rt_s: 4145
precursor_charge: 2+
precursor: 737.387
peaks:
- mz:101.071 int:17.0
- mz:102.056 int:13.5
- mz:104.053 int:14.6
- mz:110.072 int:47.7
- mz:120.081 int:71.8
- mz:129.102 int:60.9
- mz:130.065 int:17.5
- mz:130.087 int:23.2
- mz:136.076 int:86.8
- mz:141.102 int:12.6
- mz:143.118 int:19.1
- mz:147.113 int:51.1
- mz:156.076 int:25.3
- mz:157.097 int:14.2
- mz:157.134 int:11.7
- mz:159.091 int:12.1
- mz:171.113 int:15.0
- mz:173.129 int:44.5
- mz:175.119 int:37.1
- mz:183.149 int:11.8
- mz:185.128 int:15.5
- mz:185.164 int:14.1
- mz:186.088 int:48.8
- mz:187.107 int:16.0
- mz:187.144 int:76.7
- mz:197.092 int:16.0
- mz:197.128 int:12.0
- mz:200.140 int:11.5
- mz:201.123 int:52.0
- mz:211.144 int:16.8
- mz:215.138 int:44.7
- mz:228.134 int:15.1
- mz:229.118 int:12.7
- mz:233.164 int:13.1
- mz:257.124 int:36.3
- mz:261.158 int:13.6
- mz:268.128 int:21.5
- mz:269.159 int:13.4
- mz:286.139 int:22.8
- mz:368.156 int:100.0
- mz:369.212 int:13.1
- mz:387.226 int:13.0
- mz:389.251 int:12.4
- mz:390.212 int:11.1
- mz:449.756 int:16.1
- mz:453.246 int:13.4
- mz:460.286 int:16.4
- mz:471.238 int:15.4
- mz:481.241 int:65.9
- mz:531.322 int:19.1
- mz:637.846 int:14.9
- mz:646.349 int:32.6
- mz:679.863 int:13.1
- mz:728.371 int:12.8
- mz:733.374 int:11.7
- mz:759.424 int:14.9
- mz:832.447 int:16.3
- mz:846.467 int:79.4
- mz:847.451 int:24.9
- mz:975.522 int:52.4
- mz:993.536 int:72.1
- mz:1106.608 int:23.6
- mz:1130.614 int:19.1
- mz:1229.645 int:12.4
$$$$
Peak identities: 101.071 is imm. Q, 120.081 is imm. F, 129.102 is y1-H2O, 130.087 is y1-NH3, 147.113 is y1, 257.124 is int(AGQ), 368.156 is b4, 389.251 is y2, 453.246 is a5, 460.286 is y3, 481.241 is b5, 531.322 is y4, 637.846 is y11-NH3²⁺, 646.349 is y5, 728.371 is precursor-H2O²⁺, 759.424 is y6, 846.467 is y7, 975.522 is y8-H2O, 993.536 is y8, 1106.608 is y9
Potential peptides:
1. (pyro)-QAGQLFSLDAAK(gg)K (99%)
PTMs: cyclisation to pyroglutamate on the N-terminus and a diglycine remnant of ubiquitin on K12; Elemental formula: C65H104N18O21; Theoretical neutral mass: 1472.7623 Da; Intensity explained: 44%; Bond coverage: 9 of 12; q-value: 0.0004; Organism: Arabidopsis thaliana; Order not shown by the fragments: Q1-Q4

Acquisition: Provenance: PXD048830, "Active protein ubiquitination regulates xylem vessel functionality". This one is from Arabidopsis thaliana. Urea lysis, filter-aided trypsin digestion, K-ε-GG immunoaffinity enrichment of ubiquitinated peptides, label-free; EASY-nLC 1200 C18 115 min gradient, Q Exactive Plus, data-dependent TOP15. The sample: material: seedling; treatment: dexamethasone (DEX); dose: 10 uM; time: 6 h; medium: Murashige and Skoog medium; extract: ubiquitin remnant (K-ε-GG) peptide immunoprecipitation. The protease used was trypsin. These are HCD spectra acquired on Q Exactive Plus.